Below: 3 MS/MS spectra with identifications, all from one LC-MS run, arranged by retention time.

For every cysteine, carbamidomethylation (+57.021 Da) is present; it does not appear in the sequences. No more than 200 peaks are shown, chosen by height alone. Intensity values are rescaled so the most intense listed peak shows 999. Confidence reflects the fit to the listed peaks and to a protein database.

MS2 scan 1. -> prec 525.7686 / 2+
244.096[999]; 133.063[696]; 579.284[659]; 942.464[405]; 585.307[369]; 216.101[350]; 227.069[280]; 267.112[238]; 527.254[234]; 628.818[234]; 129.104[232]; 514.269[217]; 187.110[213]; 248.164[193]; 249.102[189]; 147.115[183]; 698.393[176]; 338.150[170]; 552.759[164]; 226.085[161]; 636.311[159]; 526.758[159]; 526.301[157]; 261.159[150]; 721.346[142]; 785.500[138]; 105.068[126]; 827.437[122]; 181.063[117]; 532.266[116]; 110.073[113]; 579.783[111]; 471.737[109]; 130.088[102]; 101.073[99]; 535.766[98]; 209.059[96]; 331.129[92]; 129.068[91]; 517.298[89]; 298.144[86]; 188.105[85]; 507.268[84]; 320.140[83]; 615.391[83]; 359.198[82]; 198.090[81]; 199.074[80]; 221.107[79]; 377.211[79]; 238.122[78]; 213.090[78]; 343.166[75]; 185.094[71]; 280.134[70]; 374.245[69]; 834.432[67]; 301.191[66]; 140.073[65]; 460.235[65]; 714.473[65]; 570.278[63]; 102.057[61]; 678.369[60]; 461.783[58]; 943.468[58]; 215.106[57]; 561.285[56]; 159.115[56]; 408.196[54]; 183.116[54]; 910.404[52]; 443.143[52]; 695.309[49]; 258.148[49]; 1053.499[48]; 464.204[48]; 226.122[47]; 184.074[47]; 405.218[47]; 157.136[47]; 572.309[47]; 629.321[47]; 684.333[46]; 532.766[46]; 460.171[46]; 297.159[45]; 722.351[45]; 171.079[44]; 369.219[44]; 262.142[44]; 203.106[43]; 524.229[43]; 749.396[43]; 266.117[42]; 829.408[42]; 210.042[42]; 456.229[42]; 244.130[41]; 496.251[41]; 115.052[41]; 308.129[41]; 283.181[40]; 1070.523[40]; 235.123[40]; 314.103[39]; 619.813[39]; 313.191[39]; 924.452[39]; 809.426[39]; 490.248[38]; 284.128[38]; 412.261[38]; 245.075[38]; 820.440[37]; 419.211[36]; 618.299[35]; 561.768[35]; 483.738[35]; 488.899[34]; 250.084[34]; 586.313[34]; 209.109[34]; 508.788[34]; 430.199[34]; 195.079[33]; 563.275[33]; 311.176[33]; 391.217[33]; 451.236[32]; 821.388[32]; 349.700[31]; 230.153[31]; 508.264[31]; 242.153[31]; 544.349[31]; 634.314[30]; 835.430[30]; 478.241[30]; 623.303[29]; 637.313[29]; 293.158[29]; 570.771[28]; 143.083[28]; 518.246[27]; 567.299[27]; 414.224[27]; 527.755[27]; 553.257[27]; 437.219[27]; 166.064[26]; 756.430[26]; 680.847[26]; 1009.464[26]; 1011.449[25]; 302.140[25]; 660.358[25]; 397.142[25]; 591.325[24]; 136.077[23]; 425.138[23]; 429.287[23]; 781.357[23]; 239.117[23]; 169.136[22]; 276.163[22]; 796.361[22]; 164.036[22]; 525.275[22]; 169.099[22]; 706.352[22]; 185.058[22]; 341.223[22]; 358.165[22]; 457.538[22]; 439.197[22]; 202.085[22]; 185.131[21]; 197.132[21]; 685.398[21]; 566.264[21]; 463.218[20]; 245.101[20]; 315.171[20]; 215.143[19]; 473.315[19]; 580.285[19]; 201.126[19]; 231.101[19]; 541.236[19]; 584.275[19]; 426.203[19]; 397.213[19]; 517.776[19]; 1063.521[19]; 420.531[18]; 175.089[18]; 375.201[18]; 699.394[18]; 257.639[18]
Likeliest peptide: ETAIEVM(+15.99)NK, probability 0.90
Elemental formula: C43H75N11O17S; Share of listed intensity explained: 10%; Cleavages seen: 7 of 8; Protein's organism: Carnobacterium maltaromaticum
Annotation: 102.057: a1; 129.104: y1-H2O; 130.088: y1-NH3; 147.115: y1; 203.106: a2; 213.090: b2-H2O; 231.101: b2; 244.130: y2-NH3; 261.159: y2; 284.128: b3-H2O; 302.140: b3; 375.201: y6++; 397.213: b4-H2O; 408.196: y3; 507.268: y4; 572.309: y5-CH4SO; 618.299: y5-H2O; 636.311: y5; 637.313: y5 M+1; 685.398: y6-CH4SO; 749.396: y6; 756.430: y7-CH4SO; 820.440: y7
Probable co-eluting peptide: EHAVAAVINK (2+), giving 267.112: b2; 338.150: b3; 374.245: y3; 437.219: b4; 473.315: y4; 544.349: y5; 615.391: y6; 678.369: b7; 785.500: y8

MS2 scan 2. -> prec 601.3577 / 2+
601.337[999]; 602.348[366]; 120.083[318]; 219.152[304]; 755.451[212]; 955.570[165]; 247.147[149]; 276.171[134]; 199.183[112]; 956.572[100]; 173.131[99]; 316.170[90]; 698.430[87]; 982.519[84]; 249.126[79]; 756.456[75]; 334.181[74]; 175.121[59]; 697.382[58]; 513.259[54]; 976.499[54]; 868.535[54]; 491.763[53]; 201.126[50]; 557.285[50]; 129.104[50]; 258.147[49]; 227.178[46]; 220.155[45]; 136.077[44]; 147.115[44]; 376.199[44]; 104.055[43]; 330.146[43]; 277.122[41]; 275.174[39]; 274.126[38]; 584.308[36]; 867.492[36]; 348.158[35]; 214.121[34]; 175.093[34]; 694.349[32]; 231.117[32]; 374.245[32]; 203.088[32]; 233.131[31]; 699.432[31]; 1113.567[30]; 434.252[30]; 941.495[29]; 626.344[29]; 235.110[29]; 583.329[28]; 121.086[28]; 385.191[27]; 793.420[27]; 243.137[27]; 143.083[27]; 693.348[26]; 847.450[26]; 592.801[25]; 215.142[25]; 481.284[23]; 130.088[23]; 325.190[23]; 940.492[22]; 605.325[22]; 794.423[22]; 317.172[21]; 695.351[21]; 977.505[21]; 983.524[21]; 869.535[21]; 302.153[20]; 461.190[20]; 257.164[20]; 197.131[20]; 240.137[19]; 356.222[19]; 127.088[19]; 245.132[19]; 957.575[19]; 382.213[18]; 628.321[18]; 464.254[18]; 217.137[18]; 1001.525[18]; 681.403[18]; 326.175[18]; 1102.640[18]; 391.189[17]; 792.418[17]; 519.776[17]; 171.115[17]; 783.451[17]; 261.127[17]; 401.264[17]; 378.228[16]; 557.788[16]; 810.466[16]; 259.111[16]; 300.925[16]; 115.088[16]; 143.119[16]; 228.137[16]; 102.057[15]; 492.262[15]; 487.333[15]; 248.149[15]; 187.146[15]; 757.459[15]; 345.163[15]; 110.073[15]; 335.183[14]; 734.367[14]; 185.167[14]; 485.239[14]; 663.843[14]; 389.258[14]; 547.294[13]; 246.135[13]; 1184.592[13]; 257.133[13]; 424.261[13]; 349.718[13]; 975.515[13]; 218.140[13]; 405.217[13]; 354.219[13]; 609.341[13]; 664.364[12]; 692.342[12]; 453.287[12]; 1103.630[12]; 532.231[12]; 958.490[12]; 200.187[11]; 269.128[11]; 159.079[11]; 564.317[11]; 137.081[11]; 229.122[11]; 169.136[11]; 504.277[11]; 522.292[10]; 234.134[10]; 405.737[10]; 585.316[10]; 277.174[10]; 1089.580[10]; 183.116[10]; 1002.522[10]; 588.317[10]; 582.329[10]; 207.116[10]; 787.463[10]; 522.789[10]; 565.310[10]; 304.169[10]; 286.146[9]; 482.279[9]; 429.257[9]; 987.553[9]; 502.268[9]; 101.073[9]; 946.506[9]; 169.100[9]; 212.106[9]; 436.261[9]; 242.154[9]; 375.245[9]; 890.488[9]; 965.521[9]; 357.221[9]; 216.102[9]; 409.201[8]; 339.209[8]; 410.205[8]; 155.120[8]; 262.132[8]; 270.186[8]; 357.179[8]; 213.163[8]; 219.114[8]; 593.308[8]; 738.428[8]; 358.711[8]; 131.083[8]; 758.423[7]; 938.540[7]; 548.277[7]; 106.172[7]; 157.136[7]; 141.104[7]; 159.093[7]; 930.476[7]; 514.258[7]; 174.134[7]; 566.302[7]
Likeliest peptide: VFSLGPNLVQK, probability 0.99
Elemental formula: C56H92N14O15; Share of listed intensity explained: 39%; Cleavages seen: 9 of 10; Protein's organism: Carnobacterium maltaromaticum
Annotation: 101.073: imm Q; 120.083: imm F; 121.086: imm F M+1; 129.104: y1-H2O; 130.088: y1-NH3; 143.119: int. LG-CO; 147.115: y1; 171.115: int. LG; 173.131: int. SL-CO; 174.134: int. SL-CO M+1; 183.116: int. SL-H2O; 185.167: int. LV-CO; 201.126: int. SL; 207.116: int. FS-CO; 212.106: int. PN; 213.163: int. LV; 219.152: a2; 220.155: a2 M+1; 228.137: int. NL; 235.110: int. FS; 247.147: b2; 248.149: b2 M+1; 257.164: y2-H2O; 258.147: y2-NH3; 269.128: int. GPN; 275.174: y2; 316.170: b3-H2O; 317.172: b3-H2O M+1; 325.190: int. PNL; 334.181: b3; 335.183: b3 M+1; 349.718: y6++; 357.221: y3-NH3; 374.245: y3; 375.245: y3 M+1; 378.228: y7++; 382.213: int. LGPN; 405.217: int. FSLG; 424.261: int. PNLV; 429.257: b4-H2O; 487.333: y4; 583.329: b6-H2O; 681.403: y6-NH3; 697.382: b7-H2O; 698.430: y6; 699.432: y6 M+1; 738.428: y7-NH3; 755.451: y7; 756.456: y7 M+1; 757.459: y7 M+2; 810.466: b8-H2O; 868.535: y8; 869.535: y8 M+1; 938.540: y9-NH3; 955.570: y9; 956.572: y9 M+1; 957.575: y9 M+2; 1102.640: y10
Probable co-eluting peptide: LLELETLDEK (2+), giving 227.178: b2; 356.222: b3; 391.189: y3; 504.277: y4; 605.325: y5; 734.367: y6; 847.450: y7; 976.499: y8; 1089.580: y9

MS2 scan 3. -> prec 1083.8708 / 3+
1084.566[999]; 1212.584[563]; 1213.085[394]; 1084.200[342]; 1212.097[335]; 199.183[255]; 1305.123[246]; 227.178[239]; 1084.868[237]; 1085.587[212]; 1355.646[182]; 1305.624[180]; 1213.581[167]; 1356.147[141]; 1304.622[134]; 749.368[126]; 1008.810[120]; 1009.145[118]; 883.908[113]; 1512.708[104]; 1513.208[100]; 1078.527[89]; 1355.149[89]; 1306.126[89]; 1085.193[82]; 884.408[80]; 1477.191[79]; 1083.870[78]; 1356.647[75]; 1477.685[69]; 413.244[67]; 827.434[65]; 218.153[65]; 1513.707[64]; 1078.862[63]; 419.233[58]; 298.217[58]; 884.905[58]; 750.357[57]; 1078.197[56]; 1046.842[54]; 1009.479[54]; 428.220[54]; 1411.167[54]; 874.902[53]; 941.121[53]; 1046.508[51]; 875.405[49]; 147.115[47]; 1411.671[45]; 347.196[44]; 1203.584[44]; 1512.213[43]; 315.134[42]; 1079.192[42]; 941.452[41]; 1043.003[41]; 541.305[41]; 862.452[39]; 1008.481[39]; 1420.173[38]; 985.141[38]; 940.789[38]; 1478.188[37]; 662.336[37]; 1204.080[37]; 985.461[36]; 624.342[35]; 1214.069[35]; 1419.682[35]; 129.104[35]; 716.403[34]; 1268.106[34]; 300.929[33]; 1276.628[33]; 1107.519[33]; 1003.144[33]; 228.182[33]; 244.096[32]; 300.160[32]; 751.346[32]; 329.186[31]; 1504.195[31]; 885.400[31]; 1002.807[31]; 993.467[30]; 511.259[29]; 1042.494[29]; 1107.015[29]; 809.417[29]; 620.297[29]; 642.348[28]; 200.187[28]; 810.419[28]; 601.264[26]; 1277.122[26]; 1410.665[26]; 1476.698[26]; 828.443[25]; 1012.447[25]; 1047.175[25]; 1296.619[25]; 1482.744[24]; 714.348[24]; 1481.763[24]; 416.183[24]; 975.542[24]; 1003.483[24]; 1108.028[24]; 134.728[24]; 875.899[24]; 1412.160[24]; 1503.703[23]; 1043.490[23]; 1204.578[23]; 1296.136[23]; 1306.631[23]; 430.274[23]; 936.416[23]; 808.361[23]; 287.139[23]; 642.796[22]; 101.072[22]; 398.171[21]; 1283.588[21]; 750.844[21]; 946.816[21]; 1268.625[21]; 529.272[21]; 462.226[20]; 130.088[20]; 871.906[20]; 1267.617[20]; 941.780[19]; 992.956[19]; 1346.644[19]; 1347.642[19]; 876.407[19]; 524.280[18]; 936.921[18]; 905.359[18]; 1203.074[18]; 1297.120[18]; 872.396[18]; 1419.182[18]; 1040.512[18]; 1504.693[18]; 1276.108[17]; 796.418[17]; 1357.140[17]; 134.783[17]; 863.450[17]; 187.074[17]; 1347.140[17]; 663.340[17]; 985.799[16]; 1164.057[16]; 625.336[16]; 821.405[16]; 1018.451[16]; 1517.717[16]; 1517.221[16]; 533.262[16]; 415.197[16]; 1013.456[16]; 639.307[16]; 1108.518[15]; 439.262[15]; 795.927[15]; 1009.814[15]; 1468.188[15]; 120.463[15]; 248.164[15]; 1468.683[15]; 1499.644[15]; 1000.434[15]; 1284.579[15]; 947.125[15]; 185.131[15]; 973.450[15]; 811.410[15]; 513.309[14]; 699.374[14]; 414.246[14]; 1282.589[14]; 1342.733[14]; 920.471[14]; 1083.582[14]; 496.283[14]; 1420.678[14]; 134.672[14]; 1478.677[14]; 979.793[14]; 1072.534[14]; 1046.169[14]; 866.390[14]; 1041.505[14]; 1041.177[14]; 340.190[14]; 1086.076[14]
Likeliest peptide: ILADQTGQPIEVIEKDTDRDNFMSADEAK, probability 0.99
Elemental formula: C137H221N37O52S; Share of listed intensity explained: 48%; Cleavages seen: 23 of 28; Protein's organism: Carnobacterium maltaromaticum
Annotation: 101.072: imm Q; 129.104: y1-H2O; 130.088: y1-NH3; 147.115: y1; 199.183: a2; 200.187: a2 M+1; 218.153: y2; 227.178: b2; 228.182: b2 M+1; 287.139: int. QTG; 298.217: b3; 300.160: int. LAD; 315.134: int. ADQ; 329.186: y3-H2O; 340.190: int. PIE; 347.196: y3; 413.244: b4; 414.246: b4 M+1; 415.197: int. QTGQ; 416.183: int. ADQT; 428.220: int. LADQ; 439.262: int. PIEV; 462.226: y4; 513.309: a5; 524.280: b5-NH3; 533.262: y5; 541.305: b5; 620.297: y6; 624.342: b6-H2O; 625.336: b6-NH3; 642.348: b6; 699.374: b7; 751.346: y7; 809.417: b8-H2O; 810.419: b8-H2O M+1; 827.434: b8; 828.443: b8 M+1; 871.906: y15++; 936.416: y16++; 936.921: y16++ M+1; 992.956: y17++; 1008.481: y27+++; 1008.810: y27+++ M+1; 1009.145: y27+++ M+2; 1009.479: y27+++ M+3; 1012.447: y9; 1013.456: y9 M+1; 1042.494: y18++; 1043.003: y18++ M+1; 1046.169: y28+++; 1078.197: p-NH3+++; 1078.527: p-NH3+++ M+1; 1078.862: p-NH3+++ M+2; 1079.192: p-NH3+++ M+3; 1083.870: p+++; 1107.015: y19++; 1107.519: y19++ M+1; 1108.028: y19++ M+2; 1203.074: y21-H2O++; 1203.584: y21-NH3++; 1204.080: y21-NH3++ M+1; 1204.578: y21-NH3++ M+2; 1212.097: y21++; 1267.617: y22-NH3++; 1276.108: y22++; 1283.588: y11; 1304.622: y23++; 1305.123: y23++ M+1; 1305.624: y23++ M+2; 1306.126: y23++ M+3; 1346.644: y24-NH3++; 1347.140: y24-NH3++ M+1; 1347.642: y24-NH3++ M+2; 1355.149: y24++; 1355.646: y24++ M+1; 1356.147: y24++ M+2; 1356.647: y24++ M+3; 1410.665: y25-NH3++; 1411.167: y25-NH3++ M+1; 1411.671: y25-NH3++ M+2; 1412.160: y25-NH3++ M+3; 1419.182: y25++; 1419.682: y25++ M+1; 1420.173: y25++ M+2; 1420.678: y25++ M+3; 1468.188: y26-NH3++; 1468.683: y26-NH3++ M+1; 1476.698: y26++; 1477.191: y26++ M+1; 1477.685: y26++ M+2; 1478.188: y26++ M+3; 1499.644: y13; 1503.703: y27-NH3++; 1504.195: y27-NH3++ M+1; 1504.693: y27-NH3++ M+2; 1512.213: y27++; 1512.708: y27++ M+1; 1513.208: y27++ M+2; 1513.707: y27++ M+3

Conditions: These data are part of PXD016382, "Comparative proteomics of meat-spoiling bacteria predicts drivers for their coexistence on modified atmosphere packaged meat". Conditions of this sample: material: bacterial cells; medium: meat simulation medium; time: exponential growth phase. The enzyme used for digestion was trypsin. The fragmentation method was HCD, and the measurements were made on Q Exactive HF-X.